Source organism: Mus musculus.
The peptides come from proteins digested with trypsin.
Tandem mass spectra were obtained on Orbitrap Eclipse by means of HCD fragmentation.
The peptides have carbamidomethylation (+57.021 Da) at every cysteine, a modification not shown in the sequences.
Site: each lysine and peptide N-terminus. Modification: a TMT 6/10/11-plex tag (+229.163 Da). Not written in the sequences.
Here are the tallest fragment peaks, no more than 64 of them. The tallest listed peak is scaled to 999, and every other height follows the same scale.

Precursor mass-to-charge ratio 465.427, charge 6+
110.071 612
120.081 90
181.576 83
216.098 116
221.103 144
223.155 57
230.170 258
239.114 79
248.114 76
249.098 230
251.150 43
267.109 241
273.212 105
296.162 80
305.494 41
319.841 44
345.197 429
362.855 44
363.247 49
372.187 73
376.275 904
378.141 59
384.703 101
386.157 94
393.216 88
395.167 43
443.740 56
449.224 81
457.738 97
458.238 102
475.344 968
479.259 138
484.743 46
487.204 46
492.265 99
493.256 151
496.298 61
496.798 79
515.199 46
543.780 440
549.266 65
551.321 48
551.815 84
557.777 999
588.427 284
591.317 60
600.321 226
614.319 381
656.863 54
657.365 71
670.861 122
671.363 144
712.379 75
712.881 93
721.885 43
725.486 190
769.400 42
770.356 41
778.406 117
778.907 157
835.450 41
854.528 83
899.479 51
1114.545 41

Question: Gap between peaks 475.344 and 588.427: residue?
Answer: The residue mass of leucine or isoleucine (L/I) is 113.084, which matches the gap of 113.083.

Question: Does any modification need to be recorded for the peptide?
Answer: Modifications to report: none.

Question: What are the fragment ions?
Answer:
- 376.275: y1
- 475.344: y2
- 588.427: y3
- 725.486: y4
- 363.247: y4^2
- 854.528: y5
- 496.298: y6^2
- 345.197: b1
- 492.265: b2
- 393.216: b4^2
- 457.738: b5^2
- 305.494: b5^3
- 493.256: b6^2
- 1114.545: b7
- 557.777: b7^2
- 372.187: b7^3
- 614.319: b8^2
- 670.861: b9^2
- 778.406: b11^2
- 551.321: y7-H2O^2
- 551.815: y7-NH3^2
- 384.703: b4-NH3^2
- 449.224: b5-NH3^2
- 484.743: b6-NH3^2
- 549.266: b7-NH3^2
- 712.379: b10-H2O^2
- 769.400: b11-H2O^2
- 216.098: TN internal
- 223.155: HI-CO internal
- 239.114: HE-CO internal
- 249.098: HE-H2O internal
- 251.150: HI internal
- 267.109: HE internal
- 395.167: QHE internal
- 479.259: EHIV internal
- 110.071: imm(H)
- 120.081: imm(F)
- 230.170: cleaved tag
- 458.238: b5^2 iso1
- 671.363: b9^2 iso1
- 712.881: b10-H2O^2 iso1
- 778.907: b11^2 iso1

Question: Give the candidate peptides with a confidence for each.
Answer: DFHREAELLTNLQHEHIVK
Assignment confidence: confident, 99%

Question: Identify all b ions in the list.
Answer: b1, b2, b4, b5, b6, b7, b8, b9 and b11.

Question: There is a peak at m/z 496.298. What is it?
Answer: The signal at m/z 496.298 is annotated y6^2: the last 6 residues (HEHIVK), charge 2+.

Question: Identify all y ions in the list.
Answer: y1, y2, y3, y4, y5 and y6.